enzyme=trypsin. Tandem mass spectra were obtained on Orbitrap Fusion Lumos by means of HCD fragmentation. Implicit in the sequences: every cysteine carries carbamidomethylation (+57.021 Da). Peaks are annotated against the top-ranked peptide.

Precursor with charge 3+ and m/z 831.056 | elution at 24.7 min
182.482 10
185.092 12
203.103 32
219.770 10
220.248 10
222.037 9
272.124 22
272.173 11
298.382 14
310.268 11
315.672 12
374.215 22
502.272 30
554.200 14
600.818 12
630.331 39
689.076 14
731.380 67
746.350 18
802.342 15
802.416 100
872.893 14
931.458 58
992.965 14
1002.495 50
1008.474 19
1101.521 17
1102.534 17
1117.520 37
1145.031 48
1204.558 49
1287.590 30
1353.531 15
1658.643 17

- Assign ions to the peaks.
  185.092 (b2-18) | 203.103 (b2) | 272.124 (b3-18) | 315.672 (y5^2+) | 374.215 (y3) | 502.272 (y4) | 630.331 (y5) | 731.380 (y6) | 746.350 (b6) | 802.416 (y7) | 931.458 (y8) | 1002.495 (y9) | 1008.474 (y19^2+) | 1101.521 (y20^2+) | 1102.534 (b10) | 1117.520 (y10) | 1145.031 (y21^2+) | 1204.558 (y11) | 1287.590 (b12)

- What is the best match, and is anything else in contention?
  TTSWNRPTGTGQSDAEATQQAQR 0.99

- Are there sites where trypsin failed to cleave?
  None.

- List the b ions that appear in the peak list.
  b2, b6, b10 and b12.

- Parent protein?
  E3 ubiquitin-protein ligase RSP5 (RSP5, G0S9J5, Chaetomium thermophilum), residues 272 to 294.